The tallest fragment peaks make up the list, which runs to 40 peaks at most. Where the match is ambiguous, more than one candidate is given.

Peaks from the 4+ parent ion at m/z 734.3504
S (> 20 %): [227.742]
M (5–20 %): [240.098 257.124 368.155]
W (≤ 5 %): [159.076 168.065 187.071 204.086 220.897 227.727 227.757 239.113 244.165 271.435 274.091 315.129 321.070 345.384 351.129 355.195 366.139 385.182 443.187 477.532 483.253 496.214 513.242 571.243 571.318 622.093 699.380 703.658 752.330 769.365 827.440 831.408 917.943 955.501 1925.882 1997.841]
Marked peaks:
y2	244.165
y5	571.318
y6	699.380
b4	443.187
b3	315.129
y7	827.440
y15-NH3++	917.943
b2	187.071
y4-NH3	483.253
y8	955.501
a2	159.076
b5	571.243
y3-NH3	355.195
Suggested sequence: DAQQQQQQQQQQQQQQQQQAQQPK
Est. probability: 90%
Alternative assignments: none in contention
Error: +0.0 ppm | Explained intensity: 17% | Backbone bonds with an ion: 9 of 23 | Neutral mass: 2933.372 Da

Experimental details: The proteins were cleaved with trypsin. Fragmentation | HCD.